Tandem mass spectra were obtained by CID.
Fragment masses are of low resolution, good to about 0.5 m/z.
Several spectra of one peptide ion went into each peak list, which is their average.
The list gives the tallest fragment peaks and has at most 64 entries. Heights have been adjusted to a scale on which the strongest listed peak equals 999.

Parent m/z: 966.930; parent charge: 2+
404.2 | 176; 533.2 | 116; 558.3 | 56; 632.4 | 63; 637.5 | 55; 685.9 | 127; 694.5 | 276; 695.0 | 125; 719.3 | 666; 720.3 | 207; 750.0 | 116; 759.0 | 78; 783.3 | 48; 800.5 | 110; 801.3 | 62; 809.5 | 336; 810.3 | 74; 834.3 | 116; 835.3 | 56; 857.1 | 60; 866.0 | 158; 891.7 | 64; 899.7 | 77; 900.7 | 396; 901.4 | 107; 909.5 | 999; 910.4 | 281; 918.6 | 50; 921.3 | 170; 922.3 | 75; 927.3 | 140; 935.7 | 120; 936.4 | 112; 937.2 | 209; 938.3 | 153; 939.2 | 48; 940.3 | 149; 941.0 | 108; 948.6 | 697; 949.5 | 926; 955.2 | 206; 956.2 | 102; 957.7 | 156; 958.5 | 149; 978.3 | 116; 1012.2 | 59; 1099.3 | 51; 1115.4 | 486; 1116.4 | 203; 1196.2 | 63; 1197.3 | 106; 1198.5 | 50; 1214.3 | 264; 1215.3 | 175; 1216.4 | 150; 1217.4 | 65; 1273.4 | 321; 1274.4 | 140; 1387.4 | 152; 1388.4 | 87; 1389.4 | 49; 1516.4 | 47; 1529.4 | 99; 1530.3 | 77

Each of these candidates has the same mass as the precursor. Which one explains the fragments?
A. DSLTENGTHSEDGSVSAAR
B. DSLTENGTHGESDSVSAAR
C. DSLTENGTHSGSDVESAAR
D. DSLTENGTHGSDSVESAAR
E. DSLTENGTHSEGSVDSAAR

D. Ion types: b and y; matched: 17 for A, 18 for B, 21 for C, 24 for D and 17 for E.

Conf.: 99%
Peak identities: 909.5 y18²⁺; 719.3 y7; 1115.4 y11; 809.5 y16²⁺; 1273.4 y13; 694.5 y14²⁺; 1214.3 b12; 937.2 b9-H2O; 720.3 y7 M+1; 955.2 b9; 1116.4 y11 M+1; 404.2 y4; 1215.3 b12 M+1; 921.3 y9; 866.0 y17²⁺; 957.7 precursor-H2O²⁺; 1387.4 y14; 927.3 a9; 1274.4 y13 M+1; 533.2 y5; 978.3 y10; 834.3 y8; 1197.3 b12-NH3; 956.2 b9 M+1; 1529.4 b15; 1388.4 y14 M+1; 759.0 y15²⁺; 1530.3 b15 M+1; 922.3 y9 M+1; 1196.2 b12-H2O; 1012.2 b10; 558.3 y11²⁺; 835.3 y8 M+1; 637.5 y13²⁺; 1099.3 b11; 1516.4 y15